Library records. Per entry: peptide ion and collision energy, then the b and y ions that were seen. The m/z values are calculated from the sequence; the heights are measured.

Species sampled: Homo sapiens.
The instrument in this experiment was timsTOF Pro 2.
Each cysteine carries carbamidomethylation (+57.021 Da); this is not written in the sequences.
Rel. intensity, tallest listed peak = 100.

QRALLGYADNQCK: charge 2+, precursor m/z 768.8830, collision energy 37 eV
1. peak 307.1435 77 (y2)
2. peak 435.2020 100 (y3)
3. peak 549.2449 87 (y4)
4. peak 582.3722 50 (b5)
5. peak 639.3937 94 (b6)
6. peak 735.3090 88 (y6)
7. peak 802.4570 56 (b7)
8. peak 873.4941 90 (b8)
9. peak 898.3723 76 (y7)
10. peak 955.3938 75 (y8)
11. peak 988.5211 47 (b9)
12. peak 1102.5640 31 (b10)
13. peak 1230.6226 34 (b11)
14. peak 1390.6532 43 (b12)

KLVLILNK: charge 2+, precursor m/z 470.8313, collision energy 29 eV
1. peak 261.1557 46 (y2)
2. peak 341.2547 40 (b3)
3. peak 374.2398 75 (y3)
4. peak 454.3388 28 (b4)
5. peak 487.3239 44 (y4)
6. peak 567.4229 40 (b5)
7. peak 600.4079 32 (y5)
8. peak 680.5069 34 (b6)
9. peak 699.4763 100 (y6)
10. peak 812.5604 31 (y7)

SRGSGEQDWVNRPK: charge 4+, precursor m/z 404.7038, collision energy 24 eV
1. peak 244.1404 64 (b2)
2. peak 244.1656 85 (y2)
3. peak 307.1927 86 (y5(2+))
4. peak 388.1939 53 (b4)
5. peak 400.2323 100 (y6(2+))
6. peak 400.2667 62 (y3)
7. peak 445.2154 76 (b5)
8. peak 457.7458 95 (y7(2+))
9. peak 502.2150 85 (b9(2+))
10. peak 514.3096 55 (y4)
11. peak 521.7751 61 (y8(2+))
12. peak 574.2579 61 (b6)
13. peak 613.3780 75 (y5)
14. peak 614.8071 36 (y10(2+))
15. peak 799.4573 53 (y6)
16. peak 817.3435 41 (b8)